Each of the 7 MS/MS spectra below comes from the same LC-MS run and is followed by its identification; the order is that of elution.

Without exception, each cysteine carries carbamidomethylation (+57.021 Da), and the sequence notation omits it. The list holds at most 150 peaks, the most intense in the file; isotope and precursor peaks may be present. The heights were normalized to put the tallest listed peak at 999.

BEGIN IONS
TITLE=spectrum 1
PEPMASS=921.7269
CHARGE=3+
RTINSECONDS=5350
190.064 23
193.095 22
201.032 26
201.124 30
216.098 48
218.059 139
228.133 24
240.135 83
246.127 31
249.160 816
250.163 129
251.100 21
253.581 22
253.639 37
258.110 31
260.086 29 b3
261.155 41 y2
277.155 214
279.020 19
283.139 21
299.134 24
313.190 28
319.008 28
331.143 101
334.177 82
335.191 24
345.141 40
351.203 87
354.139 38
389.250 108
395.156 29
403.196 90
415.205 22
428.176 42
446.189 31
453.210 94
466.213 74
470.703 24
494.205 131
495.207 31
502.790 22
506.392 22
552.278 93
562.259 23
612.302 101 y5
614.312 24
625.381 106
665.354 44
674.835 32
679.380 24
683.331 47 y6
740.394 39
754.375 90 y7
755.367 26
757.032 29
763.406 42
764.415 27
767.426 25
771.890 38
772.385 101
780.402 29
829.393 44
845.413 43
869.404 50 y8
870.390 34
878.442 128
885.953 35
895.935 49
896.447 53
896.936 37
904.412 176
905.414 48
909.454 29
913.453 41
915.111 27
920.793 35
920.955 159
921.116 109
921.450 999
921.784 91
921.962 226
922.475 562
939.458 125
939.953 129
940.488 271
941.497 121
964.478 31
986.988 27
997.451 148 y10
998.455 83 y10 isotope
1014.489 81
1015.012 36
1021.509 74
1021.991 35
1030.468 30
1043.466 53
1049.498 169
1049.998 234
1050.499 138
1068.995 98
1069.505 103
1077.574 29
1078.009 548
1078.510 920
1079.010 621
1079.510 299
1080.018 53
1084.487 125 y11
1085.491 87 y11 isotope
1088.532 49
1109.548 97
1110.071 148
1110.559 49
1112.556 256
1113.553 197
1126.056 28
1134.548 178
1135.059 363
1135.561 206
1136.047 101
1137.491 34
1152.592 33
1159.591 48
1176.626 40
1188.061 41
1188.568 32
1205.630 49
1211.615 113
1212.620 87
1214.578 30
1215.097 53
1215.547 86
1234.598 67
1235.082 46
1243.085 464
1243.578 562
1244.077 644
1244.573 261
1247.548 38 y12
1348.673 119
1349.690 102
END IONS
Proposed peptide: SDGYSVFGVQSGGNCYSGADAASTYNK as its M+1 isotope (prob. 85%)
Chemical formula: C116H168N32O45S
Backbone bonds with an ion: 9 of 26
Protein: WSC domain-containing protein (NEMVEDRAFT_v1g217904, A7SV14)
Protein's organism: Nematostella vectensis
Measured neutral mass: 2762.159 Da (M+1 peak)

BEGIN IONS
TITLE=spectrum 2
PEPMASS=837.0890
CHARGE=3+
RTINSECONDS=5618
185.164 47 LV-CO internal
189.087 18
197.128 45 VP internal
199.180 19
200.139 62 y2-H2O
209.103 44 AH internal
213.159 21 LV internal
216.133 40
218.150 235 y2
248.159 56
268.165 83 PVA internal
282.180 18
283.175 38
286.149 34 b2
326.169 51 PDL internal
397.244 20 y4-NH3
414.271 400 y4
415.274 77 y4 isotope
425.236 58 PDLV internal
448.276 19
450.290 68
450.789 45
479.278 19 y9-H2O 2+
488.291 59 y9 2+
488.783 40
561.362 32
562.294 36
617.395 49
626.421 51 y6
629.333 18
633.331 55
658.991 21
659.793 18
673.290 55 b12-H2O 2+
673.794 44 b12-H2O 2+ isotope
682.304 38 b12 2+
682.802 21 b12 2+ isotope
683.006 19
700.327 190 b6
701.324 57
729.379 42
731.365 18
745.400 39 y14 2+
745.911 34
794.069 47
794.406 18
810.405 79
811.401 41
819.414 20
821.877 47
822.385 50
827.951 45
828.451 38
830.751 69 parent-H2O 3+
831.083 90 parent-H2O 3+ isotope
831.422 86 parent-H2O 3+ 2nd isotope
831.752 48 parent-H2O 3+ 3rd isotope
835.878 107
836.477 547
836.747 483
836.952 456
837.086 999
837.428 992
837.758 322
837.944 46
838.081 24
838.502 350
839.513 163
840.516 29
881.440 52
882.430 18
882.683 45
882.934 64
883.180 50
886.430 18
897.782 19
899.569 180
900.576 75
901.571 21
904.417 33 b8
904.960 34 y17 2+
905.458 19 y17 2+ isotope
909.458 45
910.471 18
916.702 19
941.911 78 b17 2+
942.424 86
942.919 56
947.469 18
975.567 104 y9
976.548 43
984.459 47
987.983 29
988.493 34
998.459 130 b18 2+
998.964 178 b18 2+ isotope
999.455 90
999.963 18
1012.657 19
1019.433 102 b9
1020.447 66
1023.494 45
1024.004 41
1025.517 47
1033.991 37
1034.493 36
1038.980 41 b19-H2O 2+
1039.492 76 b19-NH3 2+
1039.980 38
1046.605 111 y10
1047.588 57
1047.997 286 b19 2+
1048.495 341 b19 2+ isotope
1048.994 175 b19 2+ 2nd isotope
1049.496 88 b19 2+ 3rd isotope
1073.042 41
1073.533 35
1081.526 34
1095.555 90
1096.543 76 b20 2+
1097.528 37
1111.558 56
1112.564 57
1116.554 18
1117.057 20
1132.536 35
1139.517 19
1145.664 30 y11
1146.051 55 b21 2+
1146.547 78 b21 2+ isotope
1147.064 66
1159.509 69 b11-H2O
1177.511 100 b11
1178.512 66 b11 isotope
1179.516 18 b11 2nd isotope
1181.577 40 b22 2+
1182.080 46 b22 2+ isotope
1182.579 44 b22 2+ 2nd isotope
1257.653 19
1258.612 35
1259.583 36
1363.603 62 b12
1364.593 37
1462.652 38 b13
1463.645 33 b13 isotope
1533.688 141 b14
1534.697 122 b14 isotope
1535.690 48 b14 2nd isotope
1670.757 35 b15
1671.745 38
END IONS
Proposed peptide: EREVADGFDGTWVAHPDLVPVAK as its M+1 isotope (prob. 98%)
Chemical formula: C113H170N30O35
Backbone bonds with an ion: 15 of 22
Protein: Malate synthase (NEMVEDRAFT_v1g160432, A7RM90)
Protein's organism: Nematostella vectensis
Measured neutral mass: 2508.245 Da (M+1 peak)

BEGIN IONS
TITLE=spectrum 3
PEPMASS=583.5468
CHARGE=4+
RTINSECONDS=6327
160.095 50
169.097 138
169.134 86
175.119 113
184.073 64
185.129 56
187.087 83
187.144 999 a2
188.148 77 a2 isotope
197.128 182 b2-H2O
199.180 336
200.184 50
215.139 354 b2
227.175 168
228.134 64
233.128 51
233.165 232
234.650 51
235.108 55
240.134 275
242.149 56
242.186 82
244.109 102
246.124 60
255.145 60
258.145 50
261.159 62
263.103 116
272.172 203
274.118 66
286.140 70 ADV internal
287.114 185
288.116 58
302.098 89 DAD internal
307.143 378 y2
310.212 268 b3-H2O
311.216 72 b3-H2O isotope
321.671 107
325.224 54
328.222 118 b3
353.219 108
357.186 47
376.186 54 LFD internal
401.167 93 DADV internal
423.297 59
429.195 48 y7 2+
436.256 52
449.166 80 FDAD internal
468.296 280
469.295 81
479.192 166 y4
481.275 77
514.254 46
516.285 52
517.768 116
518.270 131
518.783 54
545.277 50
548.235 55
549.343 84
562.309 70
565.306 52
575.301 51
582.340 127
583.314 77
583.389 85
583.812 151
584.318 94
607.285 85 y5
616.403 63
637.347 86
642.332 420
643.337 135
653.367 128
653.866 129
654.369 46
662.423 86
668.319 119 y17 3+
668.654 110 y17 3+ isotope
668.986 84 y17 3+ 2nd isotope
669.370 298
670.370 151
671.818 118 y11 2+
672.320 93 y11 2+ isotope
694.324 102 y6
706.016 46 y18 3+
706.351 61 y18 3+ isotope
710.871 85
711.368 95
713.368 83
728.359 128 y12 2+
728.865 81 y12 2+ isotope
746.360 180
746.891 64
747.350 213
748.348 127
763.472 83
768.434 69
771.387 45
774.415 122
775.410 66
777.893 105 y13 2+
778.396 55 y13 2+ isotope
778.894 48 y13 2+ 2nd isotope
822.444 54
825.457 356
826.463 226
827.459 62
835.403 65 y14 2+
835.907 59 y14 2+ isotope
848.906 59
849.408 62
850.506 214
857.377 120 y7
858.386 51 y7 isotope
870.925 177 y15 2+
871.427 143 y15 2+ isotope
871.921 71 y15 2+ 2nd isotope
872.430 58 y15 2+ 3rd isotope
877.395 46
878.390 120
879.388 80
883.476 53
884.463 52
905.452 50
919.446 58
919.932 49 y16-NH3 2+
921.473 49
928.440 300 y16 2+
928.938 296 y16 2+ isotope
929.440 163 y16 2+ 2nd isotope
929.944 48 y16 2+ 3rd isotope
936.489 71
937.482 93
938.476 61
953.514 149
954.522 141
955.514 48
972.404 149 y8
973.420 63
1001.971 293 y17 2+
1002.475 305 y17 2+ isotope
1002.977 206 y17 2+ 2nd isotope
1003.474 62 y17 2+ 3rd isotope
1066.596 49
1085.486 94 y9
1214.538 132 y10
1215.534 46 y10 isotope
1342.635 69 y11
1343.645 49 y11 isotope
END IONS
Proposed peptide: ITLFDADVLKEIDYSKGDCK as its M+1 isotope (prob. 99%)
Chemical formula: C103H164N24O35S
Backbone bonds with an ion: 16 of 19
Protein: Glucosamine 6-phosphate N-acetyltransferase (NEMVEDRAFT_v1g107874, A7S7U8)
Protein's organism: Nematostella vectensis
Measured neutral mass: 2330.158 Da (M+1 peak)

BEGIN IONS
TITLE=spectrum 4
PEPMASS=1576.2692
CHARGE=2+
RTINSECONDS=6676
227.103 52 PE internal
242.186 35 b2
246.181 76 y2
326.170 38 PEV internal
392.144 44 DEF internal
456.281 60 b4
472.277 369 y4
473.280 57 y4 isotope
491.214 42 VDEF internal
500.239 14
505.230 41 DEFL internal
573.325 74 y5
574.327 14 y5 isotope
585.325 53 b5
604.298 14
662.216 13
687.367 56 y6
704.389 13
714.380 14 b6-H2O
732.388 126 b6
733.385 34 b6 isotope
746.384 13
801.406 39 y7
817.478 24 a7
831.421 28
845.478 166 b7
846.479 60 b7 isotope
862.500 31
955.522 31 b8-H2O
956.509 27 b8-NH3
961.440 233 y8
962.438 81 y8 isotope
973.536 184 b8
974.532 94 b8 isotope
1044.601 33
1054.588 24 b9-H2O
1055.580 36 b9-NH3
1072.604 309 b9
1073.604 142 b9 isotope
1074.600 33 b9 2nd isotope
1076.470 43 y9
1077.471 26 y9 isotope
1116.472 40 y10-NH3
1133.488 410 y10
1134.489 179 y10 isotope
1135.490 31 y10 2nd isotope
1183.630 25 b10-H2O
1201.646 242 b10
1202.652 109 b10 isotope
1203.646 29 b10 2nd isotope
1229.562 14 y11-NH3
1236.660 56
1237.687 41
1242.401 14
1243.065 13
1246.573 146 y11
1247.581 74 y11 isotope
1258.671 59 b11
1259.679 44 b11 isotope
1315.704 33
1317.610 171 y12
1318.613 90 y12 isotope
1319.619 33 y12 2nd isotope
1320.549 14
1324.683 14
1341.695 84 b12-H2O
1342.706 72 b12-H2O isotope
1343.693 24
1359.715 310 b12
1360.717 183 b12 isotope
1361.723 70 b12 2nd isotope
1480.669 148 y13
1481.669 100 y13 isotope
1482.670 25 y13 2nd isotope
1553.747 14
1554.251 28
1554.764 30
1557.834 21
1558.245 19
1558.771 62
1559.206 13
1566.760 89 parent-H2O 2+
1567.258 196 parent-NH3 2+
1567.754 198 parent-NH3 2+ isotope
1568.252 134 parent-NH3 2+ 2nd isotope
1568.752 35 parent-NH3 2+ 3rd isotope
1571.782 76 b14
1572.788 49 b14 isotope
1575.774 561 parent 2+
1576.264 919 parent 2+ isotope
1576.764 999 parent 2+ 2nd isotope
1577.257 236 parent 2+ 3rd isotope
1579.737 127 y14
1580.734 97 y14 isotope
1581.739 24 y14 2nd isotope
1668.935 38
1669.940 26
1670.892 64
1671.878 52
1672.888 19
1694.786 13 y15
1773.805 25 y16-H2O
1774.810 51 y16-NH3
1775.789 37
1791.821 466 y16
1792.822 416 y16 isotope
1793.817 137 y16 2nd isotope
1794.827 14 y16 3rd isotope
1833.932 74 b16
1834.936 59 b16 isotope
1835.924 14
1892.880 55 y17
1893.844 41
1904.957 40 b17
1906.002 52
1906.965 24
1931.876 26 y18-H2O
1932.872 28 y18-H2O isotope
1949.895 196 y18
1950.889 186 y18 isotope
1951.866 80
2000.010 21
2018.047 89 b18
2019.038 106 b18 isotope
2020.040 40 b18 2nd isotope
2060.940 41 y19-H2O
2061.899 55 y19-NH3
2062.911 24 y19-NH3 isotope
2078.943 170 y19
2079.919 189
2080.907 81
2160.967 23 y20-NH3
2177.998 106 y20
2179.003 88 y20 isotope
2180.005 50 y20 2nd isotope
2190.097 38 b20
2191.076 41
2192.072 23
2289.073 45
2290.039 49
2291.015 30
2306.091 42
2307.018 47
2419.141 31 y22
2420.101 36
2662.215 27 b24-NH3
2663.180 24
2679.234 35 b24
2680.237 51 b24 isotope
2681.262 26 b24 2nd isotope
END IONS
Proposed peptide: LKVDEFLQVEGTPDVYAIGDCNNTPEVK as its M+1 isotope (prob. 99%)
Chemical formula: C138H216N34O48S
Backbone bonds with an ion: 23 of 27
Protein: Ferroptosis suppressor protein 1 (NEMVEDRAFT_v1g164994, A7S0N6)
Protein's organism: Nematostella vectensis
Measured neutral mass: 3150.524 Da (M+1 peak)

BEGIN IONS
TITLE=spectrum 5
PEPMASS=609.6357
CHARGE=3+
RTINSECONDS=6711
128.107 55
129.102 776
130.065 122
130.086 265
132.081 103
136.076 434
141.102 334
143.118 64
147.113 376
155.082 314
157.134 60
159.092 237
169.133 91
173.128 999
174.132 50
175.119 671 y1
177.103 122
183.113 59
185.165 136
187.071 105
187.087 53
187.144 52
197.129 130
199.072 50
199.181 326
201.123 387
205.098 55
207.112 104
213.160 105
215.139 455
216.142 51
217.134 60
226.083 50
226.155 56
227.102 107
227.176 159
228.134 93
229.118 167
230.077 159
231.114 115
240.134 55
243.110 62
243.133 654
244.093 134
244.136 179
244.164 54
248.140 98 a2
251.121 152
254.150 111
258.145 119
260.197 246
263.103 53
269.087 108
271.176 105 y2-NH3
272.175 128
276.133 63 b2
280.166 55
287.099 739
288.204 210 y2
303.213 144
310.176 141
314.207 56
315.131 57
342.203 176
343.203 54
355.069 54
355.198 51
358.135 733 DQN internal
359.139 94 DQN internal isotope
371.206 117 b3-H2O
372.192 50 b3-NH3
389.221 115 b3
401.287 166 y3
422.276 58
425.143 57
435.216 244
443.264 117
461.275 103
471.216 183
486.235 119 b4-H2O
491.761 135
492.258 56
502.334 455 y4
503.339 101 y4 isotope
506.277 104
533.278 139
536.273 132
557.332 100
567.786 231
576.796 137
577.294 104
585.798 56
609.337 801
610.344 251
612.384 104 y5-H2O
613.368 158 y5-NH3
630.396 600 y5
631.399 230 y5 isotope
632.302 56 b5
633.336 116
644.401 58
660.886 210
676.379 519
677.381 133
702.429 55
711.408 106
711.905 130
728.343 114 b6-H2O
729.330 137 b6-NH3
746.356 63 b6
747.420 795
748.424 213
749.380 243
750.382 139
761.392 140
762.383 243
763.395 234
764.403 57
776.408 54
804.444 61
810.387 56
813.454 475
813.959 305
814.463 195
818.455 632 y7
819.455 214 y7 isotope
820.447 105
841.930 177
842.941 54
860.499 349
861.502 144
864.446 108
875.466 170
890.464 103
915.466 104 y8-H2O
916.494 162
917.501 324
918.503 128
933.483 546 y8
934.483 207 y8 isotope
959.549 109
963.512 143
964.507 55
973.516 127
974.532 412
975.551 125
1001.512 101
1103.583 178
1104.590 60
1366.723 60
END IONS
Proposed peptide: QFIDQNFDGMQTLIR as its M+1 isotope (prob. 99%)
Chemical formula: C80H124N22O25S
Backbone bonds with an ion: 11 of 14
Protein: Calcium-transporting ATPase (NEMVEDRAFT_v1g166010, A7S3H9)
Protein's organism: Nematostella vectensis
Measured neutral mass: 1825.885 Da (M+1 peak)

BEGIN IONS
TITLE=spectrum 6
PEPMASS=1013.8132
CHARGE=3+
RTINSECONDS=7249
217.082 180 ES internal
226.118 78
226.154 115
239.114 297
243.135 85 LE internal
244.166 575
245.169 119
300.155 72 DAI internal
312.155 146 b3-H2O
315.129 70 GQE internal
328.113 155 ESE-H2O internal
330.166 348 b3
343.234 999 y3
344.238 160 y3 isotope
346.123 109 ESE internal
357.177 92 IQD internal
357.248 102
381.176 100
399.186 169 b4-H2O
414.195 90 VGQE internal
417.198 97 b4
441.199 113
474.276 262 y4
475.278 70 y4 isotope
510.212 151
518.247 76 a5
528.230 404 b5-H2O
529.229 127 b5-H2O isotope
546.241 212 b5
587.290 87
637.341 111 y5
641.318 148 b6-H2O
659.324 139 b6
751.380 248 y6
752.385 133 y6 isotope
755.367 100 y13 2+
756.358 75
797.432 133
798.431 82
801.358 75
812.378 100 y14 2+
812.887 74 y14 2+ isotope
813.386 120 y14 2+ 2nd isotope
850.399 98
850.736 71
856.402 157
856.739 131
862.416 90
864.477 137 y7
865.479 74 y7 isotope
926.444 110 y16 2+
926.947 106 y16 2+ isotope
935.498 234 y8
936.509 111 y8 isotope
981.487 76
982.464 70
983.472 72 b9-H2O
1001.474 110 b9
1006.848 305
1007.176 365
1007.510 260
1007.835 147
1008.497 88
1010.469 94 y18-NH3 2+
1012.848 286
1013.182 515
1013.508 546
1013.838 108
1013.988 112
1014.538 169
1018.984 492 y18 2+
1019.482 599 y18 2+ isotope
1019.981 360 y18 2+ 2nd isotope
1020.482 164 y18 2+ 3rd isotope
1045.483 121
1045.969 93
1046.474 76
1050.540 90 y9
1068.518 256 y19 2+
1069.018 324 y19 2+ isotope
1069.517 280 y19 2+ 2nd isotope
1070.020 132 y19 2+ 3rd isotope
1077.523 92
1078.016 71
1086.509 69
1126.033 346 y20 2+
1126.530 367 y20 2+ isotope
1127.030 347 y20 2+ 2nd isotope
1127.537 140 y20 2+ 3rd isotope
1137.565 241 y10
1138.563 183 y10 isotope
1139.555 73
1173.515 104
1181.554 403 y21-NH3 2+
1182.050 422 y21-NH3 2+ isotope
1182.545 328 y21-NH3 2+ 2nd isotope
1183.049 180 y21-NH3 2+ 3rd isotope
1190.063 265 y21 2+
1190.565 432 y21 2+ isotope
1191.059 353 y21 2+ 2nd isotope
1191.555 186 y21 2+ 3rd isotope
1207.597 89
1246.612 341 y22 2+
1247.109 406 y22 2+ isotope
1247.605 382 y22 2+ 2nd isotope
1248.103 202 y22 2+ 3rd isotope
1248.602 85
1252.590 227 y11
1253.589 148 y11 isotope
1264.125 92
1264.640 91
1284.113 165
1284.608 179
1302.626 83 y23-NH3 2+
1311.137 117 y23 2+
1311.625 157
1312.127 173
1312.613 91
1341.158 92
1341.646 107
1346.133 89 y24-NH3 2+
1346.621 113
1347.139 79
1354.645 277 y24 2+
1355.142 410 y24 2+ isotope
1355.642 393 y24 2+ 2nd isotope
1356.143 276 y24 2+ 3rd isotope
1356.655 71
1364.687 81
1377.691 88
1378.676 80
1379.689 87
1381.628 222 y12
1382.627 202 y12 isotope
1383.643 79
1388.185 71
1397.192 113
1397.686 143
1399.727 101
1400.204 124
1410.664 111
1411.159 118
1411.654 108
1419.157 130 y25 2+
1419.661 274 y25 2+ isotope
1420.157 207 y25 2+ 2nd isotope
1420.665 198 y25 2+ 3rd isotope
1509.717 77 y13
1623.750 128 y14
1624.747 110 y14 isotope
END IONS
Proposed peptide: SLESEIQDVGQEVNKEDSDAINYMPVK as its M+2 isotope (prob. 98%)
Chemical formula: C128H205N33O50S
Backbone bonds with an ion: 21 of 26
Protein: Uncharacterized protein (NEMVEDRAFT_v1g223229, A7T734)
Protein's organism: Nematostella vectensis
Measured neutral mass: 3038.418 Da (M+2 peak)

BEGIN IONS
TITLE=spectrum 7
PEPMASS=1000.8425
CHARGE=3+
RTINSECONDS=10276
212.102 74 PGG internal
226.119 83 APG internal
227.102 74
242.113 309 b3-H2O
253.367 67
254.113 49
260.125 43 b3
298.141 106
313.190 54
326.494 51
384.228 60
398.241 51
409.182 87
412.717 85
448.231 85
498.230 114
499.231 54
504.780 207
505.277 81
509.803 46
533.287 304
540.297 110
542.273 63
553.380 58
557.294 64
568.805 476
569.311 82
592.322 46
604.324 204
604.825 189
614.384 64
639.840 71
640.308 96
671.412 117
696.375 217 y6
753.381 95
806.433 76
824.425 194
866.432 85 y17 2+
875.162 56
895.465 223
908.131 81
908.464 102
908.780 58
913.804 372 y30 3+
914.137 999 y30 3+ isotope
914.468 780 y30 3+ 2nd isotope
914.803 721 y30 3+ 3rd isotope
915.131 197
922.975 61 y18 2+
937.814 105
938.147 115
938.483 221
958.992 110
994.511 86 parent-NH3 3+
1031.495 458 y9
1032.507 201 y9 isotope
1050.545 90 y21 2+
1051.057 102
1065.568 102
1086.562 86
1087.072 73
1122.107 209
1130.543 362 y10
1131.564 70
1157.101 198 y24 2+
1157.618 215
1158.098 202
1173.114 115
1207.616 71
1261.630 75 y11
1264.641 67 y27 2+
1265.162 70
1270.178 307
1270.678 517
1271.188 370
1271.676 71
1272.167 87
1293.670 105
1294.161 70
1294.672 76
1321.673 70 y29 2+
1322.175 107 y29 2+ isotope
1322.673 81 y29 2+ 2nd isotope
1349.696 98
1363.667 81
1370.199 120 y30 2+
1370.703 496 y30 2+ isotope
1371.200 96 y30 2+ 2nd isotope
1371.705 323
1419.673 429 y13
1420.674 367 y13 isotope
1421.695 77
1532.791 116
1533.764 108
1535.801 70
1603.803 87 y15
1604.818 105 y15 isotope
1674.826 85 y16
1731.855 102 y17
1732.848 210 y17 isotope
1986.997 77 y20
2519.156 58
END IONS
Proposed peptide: TSAPGGGSAAAAIAAIGAALGTMVGFMSYGNKK as its M+2 isotope (prob. 90%)
Chemical formula: C130H212N36O41S2
Backbone bonds with an ion: 15 of 32
Protein: Formimidoyltransferase-cyclodeaminase (NEMVEDRAFT_v1g162049, A7RRV9)
Protein's organism: Nematostella vectensis
Measured neutral mass: 2999.506 Da (M+2 peak)

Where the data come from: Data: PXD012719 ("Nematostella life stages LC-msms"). Sample organism: Nematostella vectensis. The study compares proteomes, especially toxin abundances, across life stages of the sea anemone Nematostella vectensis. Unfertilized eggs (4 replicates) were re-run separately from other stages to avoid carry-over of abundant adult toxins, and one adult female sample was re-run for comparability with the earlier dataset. Enzyme: trypsin. How were the spectra acquired? On Q Exactive, using HCD.